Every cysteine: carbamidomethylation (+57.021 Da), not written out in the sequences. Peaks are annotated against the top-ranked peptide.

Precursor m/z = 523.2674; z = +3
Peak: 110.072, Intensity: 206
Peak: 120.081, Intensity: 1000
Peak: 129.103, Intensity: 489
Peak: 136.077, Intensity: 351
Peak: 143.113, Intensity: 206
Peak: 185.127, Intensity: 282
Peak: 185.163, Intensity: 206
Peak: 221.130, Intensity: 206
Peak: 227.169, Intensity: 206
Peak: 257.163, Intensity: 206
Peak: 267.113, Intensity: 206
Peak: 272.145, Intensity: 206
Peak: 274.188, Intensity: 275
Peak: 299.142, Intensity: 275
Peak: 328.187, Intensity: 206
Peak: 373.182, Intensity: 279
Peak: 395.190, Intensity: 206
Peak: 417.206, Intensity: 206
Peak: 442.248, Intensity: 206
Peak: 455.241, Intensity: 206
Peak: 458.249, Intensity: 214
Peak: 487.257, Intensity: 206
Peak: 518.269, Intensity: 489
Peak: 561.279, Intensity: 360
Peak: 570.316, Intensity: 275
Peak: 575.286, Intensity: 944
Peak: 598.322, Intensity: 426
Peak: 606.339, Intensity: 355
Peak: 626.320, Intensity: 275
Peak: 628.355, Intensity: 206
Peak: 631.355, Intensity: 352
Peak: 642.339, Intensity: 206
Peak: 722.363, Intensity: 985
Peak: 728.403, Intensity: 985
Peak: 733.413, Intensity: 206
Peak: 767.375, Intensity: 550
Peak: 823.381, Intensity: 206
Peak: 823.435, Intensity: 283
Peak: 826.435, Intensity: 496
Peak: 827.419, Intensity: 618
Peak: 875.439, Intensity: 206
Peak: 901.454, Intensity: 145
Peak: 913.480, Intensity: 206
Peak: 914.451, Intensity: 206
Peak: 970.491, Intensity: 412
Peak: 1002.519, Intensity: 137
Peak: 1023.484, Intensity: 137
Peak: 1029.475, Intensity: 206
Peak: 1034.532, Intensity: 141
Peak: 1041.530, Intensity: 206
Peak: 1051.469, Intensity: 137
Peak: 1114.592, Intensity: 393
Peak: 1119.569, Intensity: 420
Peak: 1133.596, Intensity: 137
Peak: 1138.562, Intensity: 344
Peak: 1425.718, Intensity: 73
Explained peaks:
518.269 y4
575.286 y5
722.363 y6
970.491 y8
1041.530 y9
1138.562 y10
185.127 b2
598.322 b7
373.182 y3-NH3
1023.484 y9-H2O
561.279 y10-NH3^2+
120.081 immonium F
Possible identities: {"IASASPAFTFGQTNR": "99%"}
Precursor mass error: +0.8 ppm; Matched intensity: 33%; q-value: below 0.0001; Neutral mass: 1566.780 Da

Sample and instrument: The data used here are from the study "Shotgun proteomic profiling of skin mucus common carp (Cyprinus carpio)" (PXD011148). Sample origin: Cyprinus carpio. Digestion enzyme: trypsin. The spectra were recorded on TripleTOF 5600.